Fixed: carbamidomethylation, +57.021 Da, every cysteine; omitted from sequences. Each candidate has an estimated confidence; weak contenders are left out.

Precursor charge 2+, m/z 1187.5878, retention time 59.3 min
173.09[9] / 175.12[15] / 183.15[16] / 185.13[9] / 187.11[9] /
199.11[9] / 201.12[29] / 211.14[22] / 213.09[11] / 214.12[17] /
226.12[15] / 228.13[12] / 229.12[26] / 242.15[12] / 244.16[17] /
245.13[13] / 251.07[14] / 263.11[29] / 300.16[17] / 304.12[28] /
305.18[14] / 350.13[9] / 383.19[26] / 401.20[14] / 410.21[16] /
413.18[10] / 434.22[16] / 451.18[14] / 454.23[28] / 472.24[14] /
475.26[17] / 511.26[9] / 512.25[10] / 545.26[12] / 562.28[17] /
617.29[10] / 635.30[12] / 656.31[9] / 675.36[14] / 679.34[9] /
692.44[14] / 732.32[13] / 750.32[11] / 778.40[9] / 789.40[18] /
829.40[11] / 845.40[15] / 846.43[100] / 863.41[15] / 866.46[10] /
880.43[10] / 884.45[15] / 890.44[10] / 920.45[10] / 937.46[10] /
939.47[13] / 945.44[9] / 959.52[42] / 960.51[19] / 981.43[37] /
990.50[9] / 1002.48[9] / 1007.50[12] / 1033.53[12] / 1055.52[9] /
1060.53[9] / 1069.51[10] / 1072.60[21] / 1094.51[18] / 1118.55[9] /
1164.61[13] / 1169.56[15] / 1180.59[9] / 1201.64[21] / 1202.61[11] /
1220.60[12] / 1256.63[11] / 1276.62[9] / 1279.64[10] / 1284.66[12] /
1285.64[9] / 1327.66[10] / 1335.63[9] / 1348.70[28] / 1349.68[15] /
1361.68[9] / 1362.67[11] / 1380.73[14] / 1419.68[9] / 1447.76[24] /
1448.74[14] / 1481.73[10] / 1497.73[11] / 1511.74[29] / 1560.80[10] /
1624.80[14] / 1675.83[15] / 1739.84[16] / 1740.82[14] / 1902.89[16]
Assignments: 846.43: y8; 959.52: y9; 1511.74: y13; 201.12: a2; 1348.70: y12; 454.23: b5-H2O; 383.19: b4-H2O; 229.12: b2; 1072.60: y10; 1201.64: y11; 789.40: y7; 300.16: b3; 562.28: y5; 1739.84: y15; 1902.89: y16; 434.22: y4; 863.41: b8; 845.40: b8-H2O; 1624.80: y14; 472.24: b5; 401.20: b4; 675.36: y6; 451.18: internal TAYD; 305.18: y3; 732.32: b7-H2O; 635.30: b6; 545.26: y5-NH3; 228.13: internal NL; 242.15: internal LQ; 750.32: b7; 829.40: y8-NH3; 617.29: b6-H2O; 350.13: internal AYD; 173.09: internal AT; 185.13: internal LA
Top hit: DLATAYDIYM(ox)ELIGNLQEGTK
Probability: 0.90
Mods: oxidation on M10
Chemical formula: C104H164N24O37S
Theoretical neutral mass: 2373.1410 Da
Cleavages seen: 17 of 20
Residues whose order the peaks leave open: D1-L2, G19-K21

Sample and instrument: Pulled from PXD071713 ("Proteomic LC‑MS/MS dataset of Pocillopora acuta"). The sample was prepared from Pocillopora acuta. The sample: material: whole larvae (pool of 10); time: stage 4 settler. Digested with trypsin. Instrument used: Q Exactive HF. Fragmentation used: HCD.